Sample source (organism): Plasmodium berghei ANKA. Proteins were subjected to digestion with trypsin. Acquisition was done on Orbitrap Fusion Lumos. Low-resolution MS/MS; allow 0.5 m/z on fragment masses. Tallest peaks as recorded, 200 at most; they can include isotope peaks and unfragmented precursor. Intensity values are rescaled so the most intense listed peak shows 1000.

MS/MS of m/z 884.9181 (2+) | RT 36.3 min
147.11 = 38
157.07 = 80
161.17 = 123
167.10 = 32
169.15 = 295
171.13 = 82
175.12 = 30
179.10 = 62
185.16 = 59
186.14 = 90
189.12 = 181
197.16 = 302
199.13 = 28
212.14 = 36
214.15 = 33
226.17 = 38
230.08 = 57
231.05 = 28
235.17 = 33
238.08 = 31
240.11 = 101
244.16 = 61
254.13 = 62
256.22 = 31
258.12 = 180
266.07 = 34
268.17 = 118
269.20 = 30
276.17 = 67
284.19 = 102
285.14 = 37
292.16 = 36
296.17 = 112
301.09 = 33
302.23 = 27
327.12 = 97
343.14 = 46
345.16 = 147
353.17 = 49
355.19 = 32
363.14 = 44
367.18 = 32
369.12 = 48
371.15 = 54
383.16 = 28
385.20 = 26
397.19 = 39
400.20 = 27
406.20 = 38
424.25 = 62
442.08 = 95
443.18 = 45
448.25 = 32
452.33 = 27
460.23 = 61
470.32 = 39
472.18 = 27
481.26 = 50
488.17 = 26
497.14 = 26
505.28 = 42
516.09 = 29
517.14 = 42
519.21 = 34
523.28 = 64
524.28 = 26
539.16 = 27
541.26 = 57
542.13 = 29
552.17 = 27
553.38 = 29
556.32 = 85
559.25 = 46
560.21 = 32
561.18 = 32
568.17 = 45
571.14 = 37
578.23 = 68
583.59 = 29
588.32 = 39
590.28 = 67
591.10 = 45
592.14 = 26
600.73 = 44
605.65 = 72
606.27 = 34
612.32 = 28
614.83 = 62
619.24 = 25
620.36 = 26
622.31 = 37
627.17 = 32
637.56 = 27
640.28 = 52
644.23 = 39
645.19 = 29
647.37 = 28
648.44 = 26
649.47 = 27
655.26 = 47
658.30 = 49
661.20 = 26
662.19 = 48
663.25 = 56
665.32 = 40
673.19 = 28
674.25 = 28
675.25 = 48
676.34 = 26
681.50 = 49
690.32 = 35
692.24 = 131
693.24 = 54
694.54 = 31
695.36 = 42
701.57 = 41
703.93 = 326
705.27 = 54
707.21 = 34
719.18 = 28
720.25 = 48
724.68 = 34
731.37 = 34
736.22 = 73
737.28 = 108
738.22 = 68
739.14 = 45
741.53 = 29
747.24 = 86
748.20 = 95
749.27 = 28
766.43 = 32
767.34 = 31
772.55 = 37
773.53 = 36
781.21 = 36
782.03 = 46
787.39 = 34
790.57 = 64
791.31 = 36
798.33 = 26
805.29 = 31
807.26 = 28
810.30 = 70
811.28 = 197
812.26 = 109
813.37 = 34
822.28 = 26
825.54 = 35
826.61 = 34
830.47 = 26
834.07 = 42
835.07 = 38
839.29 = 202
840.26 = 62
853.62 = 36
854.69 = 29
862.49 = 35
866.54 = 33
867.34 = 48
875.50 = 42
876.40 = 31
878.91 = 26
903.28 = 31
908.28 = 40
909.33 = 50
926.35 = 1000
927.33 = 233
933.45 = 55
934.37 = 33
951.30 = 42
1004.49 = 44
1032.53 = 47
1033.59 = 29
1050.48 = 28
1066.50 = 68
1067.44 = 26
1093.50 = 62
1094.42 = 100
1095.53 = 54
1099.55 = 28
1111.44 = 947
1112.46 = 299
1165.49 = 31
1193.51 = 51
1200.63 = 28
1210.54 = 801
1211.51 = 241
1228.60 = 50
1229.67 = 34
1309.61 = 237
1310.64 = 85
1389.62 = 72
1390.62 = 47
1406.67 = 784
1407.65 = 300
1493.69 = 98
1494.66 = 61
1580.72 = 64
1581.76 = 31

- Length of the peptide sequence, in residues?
  Residues: 15.

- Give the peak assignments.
  179.10 y1 +C[+57.0215], 578.23 y4 +RNE, 692.24 y5 +N, 839.29 y6 +F, 926.35 y7 +S, 1111.44 y8 +K[+57.0215], 556.32 y8++, 1210.54 y9 +V, 1309.61 y10 +V, 1406.67 y11 +P, 703.93 y11++, 1493.69 y12 +S, 747.24 y12++, 1580.72 y13 +S, 189.12 b2 +TS, 276.17 b3 +S, 363.14 b4 +S, 460.23 b5 +P, 559.25 b6 +V, 658.30 b7 +V, 561.18 y4-NH3, 675.25 y5-NH3, 822.28 y6-NH3, 909.33 y7-NH3, 1093.50 y8-H2O, 1094.42 y8-NH3, 1193.51 y9-NH3, 1389.62 y11-NH3, 171.13 b2-H2O, 258.12 b3-H2O, 345.16 b4-H2O, 442.08 b5-H2O, 541.26 b6-H2O, 640.28 b7-H2O, 161.17 a2, 676.34 y5-NH3 13C, 693.24 y5 13C, 840.26 y6 13C, 927.33 y7 13C, 1095.53 y8-NH3 13C, 1112.46 y8 13C, 1211.51 y9 13C, 1310.64 y10 13C, 1390.62 y11-NH3 13C, 1407.65 y11 13C, 1494.66 y12 13C, 1581.76 y13 13C

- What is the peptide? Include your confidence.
  TSSSPVVK[+57.0215]SFNRNEC[+57.0215], very likely

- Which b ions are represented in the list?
  b2, b3, b4, b5, b6 and b7.

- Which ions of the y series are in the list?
  y1, y4, y5, y6, y7, y8, y9, y10, y11, y12 and y13.

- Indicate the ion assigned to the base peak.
  The signal at m/z 926.35 corresponds to y7, namely the last 7 residues (SFNRNEC), charge 1+.